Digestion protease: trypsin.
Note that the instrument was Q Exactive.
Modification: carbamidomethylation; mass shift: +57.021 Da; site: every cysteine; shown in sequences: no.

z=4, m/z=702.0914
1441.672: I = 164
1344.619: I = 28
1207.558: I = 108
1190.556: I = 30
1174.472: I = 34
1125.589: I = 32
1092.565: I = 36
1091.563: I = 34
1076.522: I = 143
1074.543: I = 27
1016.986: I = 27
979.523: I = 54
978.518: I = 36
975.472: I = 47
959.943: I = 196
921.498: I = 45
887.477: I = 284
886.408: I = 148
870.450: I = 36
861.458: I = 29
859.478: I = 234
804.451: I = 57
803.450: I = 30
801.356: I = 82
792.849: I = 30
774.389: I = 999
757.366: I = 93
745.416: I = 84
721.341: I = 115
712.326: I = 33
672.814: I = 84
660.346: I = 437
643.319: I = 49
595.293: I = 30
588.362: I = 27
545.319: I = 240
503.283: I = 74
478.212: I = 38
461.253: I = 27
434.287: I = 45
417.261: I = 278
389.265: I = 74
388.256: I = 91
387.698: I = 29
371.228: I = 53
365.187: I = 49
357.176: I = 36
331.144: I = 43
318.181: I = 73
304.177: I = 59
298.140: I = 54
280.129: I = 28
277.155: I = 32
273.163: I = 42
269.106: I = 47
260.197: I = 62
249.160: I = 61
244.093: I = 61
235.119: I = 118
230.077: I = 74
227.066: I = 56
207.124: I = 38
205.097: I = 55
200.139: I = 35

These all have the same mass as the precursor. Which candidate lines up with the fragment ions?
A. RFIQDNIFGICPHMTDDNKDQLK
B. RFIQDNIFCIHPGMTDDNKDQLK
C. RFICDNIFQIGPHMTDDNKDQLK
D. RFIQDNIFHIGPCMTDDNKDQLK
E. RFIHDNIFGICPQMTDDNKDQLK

Choice A, RFIQDNIFGICPHMTDDNKDQLK. Count of matched b and y ions: 23 for A, 17 for B, 13 for C, 17 for D and 9 for E.

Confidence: 99%
Peaks accounted for: 260.197 [y2], 388.256 [y3], 503.283 [y4], 745.416 [y6], 975.472 [y8], 1076.522 [y9], 1207.558 [y10], 1344.619 [y11], 672.814 [y11^2], 1441.672 [y12], 721.341 [y12^2], 801.356 [y13^2], 886.408 [y15^2], 959.943 [y16^2], 304.177 [b2], 417.261 [b3], 545.319 [b4], 273.163 [b4^2], 660.346 [b5], 774.389 [b6], 387.698 [b6^2], 887.477 [b7], 1091.563 [b9], 371.228 [y3-17], 792.849 [y13-17^2], 643.319 [b5-17], 757.366 [b6-17], 870.450 [b7-17], 1074.543 [b9-17], 389.265 [a3], 859.478 [a7], 205.097 [internal FG], 207.124 [internal PH-28], 230.077 [internal DN], 235.119 [internal PH], 244.093 [internal QD], 269.106 [internal HM], 318.181 [internal IFG], 331.144 [internal GIC], 357.176 [internal IQD], 478.212 [internal FGIC], 1092.565 [b9+i]